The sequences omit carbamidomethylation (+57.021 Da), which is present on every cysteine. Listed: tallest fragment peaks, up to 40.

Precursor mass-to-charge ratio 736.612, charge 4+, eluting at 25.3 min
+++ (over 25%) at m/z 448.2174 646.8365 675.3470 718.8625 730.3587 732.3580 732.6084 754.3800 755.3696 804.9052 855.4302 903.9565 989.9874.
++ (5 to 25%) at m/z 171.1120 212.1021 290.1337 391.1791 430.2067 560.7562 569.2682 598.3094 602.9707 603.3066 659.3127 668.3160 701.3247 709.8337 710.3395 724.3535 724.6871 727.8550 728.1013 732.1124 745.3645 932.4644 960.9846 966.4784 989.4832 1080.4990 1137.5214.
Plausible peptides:
  EKREPDPNGGGPTTASGPPAAAEEAQRPR | probable
Modified residues: none
Molecular formula: C121H195N41O45
Bond coverage: 12 of 28
Protein match: Protein MTSS 1 (MTSS1, O43312)
Fragment ions: 598.3094: y11++, 646.8365: y12++ +P, 675.3470: y13++ +G, 718.8625: y14++ +S, 754.3800: y15++ +A, 804.9052: y16++ +T, 855.4302: y17++ +T, 903.9565: y18++ +P, 602.9707: y18+++, 932.4644: y19++ +G, 960.9846: y20++ +G, 989.4832: y21++ +G, 730.3587: y23+++ +PN, 755.3696: b6, 1080.4990: b10, 1137.5214: b11 +G, 569.2682: b11++, 668.3160: b13++ +PT, 560.7562: b11-NH3++, 659.3127: b13-H2O++, 709.8337: b14-H2O++, 732.1124: prec-H2O++++, 732.3580: prec-NH3++++, 212.1021: internal PN, 603.3066: y18+++ isotope, 710.3395: b14-H2O++ isotope, 732.6084: prec-NH3++++ isotope, 989.9874: y21++ isotope

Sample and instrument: Organism: Homo sapiens. For digestion, trypsin was used. Fragmented using HCD.